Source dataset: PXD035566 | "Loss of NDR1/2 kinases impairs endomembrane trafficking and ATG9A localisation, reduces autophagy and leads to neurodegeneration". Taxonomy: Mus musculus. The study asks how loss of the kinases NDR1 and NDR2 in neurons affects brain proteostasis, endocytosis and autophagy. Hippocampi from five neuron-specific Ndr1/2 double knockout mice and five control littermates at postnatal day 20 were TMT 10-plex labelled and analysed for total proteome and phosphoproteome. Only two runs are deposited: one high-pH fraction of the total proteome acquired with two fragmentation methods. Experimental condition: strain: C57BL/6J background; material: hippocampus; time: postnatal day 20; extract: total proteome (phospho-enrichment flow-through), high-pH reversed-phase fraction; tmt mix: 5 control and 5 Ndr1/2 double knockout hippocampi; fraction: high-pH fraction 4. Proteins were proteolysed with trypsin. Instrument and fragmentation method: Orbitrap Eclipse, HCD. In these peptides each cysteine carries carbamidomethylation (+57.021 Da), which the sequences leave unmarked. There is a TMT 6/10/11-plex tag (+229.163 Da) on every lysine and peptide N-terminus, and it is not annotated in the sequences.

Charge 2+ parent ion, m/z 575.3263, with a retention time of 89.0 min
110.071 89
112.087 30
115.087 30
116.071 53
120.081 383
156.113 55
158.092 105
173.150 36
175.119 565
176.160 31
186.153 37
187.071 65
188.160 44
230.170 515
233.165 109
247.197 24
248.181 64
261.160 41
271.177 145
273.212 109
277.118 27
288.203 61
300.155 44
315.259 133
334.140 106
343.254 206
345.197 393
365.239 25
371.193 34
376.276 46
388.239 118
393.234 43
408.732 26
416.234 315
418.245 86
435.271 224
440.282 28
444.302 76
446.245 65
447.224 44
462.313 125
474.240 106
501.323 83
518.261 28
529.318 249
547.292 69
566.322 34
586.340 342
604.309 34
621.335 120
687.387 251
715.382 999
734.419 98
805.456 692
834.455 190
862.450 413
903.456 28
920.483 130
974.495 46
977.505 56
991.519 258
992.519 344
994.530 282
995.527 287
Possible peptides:
1. DAIGEFIR (confidence 99%)
Mods: only the fixed ones
Formula: C49[13C]4H85N12[15N]O15
Calculated mass: 1148.6393 Da
Mass error: -1.1 ppm
Matched intensity: 71%
Cleavages seen: 7 of 7
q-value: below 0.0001
Source protein: Ras/Rap GTPase-activating protein SynGAP (Syngap1, F6SEU4)
Position in protein: 508-515
Precursor neutral mass: 1148.638 Da
Residues the ladder does not order: none
Peak identities: 112.09 -> imm(R-NH3), 120.08 -> imm(F), 158.09 -> y1-NH3, 175.12 -> y1, 187.07 -> int GE, 230.17 -> tag ion, 233.17 -> int FI-CO, 261.16 -> int FI, 271.18 -> y2-NH3, 277.12 -> int EF, 288.20 -> y2, 300.16 -> int IGE, 334.14 -> int GEF, 345.20 -> b1, 371.19 -> int AIGE, 388.24 -> a2, 416.23 -> b2, 418.25 -> y3-NH3, 435.27 -> y3, 447.22 -> int IGEF, 501.32 -> a3, 529.32 -> b3, 547.29 -> y4-NH3, 566.32 -> p-H2O(2+), 586.34 -> b4, 604.31 -> y5-NH3, 621.34 -> y5, 687.39 -> a5, 715.38 -> b5, 734.42 -> y6, 805.46 -> y7, 834.46 -> a6, 862.45 -> b6